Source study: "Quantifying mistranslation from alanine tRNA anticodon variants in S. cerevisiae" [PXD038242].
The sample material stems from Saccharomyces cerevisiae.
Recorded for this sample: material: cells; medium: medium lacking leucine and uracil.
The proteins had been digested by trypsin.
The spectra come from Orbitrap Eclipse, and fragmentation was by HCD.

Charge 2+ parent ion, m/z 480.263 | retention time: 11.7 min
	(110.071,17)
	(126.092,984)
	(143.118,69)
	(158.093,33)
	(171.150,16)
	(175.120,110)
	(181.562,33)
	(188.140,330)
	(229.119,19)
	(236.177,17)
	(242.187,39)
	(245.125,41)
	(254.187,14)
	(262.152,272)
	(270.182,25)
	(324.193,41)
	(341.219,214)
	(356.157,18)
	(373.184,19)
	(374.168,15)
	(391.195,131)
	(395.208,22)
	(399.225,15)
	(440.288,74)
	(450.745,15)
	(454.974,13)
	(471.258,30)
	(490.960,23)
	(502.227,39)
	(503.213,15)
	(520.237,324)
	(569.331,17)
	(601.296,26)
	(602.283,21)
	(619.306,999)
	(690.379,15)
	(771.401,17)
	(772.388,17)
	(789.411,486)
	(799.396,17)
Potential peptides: {"K[Acetyl]K[Acetyl]VEESR": "fairly high"}
Modifications: acetylation on K1 and acetylation on K2; Theoretical neutral mass: 958.5084 Da; Intensity explained: 89%; Backbone bonds with an ion: 6 of 6; Organism: Saccharomyces cerevisiae; Precursor neutral mass: 958.511 Da; Residues the ladder does not order: none
What each peak is: K(ac)-NH3 immonium = 126.092, a1 = 143.118, y1-NH3 = 158.093, y1 = 175.120, VE internal = 229.119, K[Acetyl]V-CO internal = 242.187, y2-NH3 = 245.125, y2 = 262.152, K[Acetyl]V internal = 270.182, b2-NH3 = 324.193, b2 = 341.219, y3-H2O = 373.184, y3-NH3 = 374.168, y3 = 391.195, y6 2+ = 395.208, K[Acetyl]VE internal = 399.225, b3 = 440.288, precursor-H2O 2+ = 471.258, y4-H2O = 502.227, y4-NH3 = 503.213, y4 = 520.237, b4 = 569.331, y5-H2O = 601.296, y5-NH3 = 602.283, y5 = 619.306, y6-H2O = 771.401, y6-NH3 = 772.388, y6 = 789.411